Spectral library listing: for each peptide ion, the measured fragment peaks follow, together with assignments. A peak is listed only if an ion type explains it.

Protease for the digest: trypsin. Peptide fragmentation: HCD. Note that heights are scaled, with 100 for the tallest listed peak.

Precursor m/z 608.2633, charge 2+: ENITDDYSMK
-----
(859.347, 100) "y7"
(136.076, 62) "immonium Y"
(244.093, 61) "b2"
(226.082, 58) "b2-H2O"
(758.304, 55) "y6"
(129.102, 48) "y1-H2O"
(643.276, 32) "y5"
(147.113, 25) "y1"
(972.446, 24) "y8"
(528.244, 23) "y4"
(365.191, 23) "y3"
(278.155, 19) "y2"
-----
Match probability: 99%

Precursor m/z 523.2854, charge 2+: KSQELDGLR
-----
(917.472, 100) "y8"
(345.225, 40) "y3"
(702.378, 31) "y6"
(830.442, 27) "y7"
(175.119, 19) "y1"
(514.775, 17) "precursor-NH3²⁺"
(406.715, 15) "y7-H2O²⁺"
-----
Match probability: 99%

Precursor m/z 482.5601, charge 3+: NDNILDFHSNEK
-----
(477.232, 100) "y4"
(307.648, 86) "y5²⁺"
(614.285, 82) "y5"
(989.474, 76) "y8"
(438.694, 69) "y7²⁺"
(495.234, 63) "y8²⁺"
(202.081, 57) "a2"
(230.076, 54) "b2"
(381.182, 49) "y6²⁺"
-----
Match probability: 99%